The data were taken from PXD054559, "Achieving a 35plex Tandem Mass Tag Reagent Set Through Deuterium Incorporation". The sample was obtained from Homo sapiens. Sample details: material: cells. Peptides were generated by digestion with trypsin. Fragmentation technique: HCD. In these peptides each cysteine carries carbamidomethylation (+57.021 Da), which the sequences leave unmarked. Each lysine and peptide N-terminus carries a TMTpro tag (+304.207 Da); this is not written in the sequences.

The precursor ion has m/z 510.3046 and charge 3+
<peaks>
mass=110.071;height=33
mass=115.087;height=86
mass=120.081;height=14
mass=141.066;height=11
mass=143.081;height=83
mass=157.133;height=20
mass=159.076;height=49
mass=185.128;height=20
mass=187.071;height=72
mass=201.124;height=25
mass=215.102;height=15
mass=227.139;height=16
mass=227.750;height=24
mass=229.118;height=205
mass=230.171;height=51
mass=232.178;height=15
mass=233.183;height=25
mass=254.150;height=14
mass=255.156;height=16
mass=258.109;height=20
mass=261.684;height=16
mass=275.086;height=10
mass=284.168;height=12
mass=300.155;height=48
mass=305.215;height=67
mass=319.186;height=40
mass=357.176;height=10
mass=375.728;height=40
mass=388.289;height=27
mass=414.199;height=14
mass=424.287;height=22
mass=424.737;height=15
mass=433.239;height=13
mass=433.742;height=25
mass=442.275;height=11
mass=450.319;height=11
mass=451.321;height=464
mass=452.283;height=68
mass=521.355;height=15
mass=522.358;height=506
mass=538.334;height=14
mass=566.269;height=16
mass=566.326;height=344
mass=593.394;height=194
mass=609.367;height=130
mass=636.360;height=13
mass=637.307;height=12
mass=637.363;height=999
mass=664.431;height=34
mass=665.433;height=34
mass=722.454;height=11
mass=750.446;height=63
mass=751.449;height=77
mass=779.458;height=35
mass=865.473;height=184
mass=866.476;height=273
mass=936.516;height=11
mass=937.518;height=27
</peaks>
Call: FGGALDAAAK
Chance of being right: 99%
Next best: none found
Modified residues: only the fixed ones | Error: +0.9 ppm | Share of listed intensity explained: 81% | Bonds covered: 8 of 9 | Protein's organism: Homo sapiens
Fragment ions: y1 = 451.321 | y2 = 522.358 | y2++ = 261.684 | y3 = 593.394 | y4 = 664.431 | y5 = 779.458 | b1 = 452.283 | b3 = 566.326 | b4 = 637.363 | b5 = 750.446 | b6 = 865.473 | b7 = 936.516 | a1 = 424.287 | a3 = 538.334 | a4 = 609.367 | a5 = 722.454 | int(AA-CO) = 115.087 | int(AA) = 143.081 | int(AL-CO) = 157.133 | int(DA-CO) = 159.076 | int(AL) = 185.128 | int(DA) = 187.071 | int(LD-CO) = 201.124 | int(LD) = 229.118 | int(DAA) = 258.109 | int(ALD) = 300.155 | int(GALD) = 357.176 | imm F = 120.081 | cleaved tag = 305.215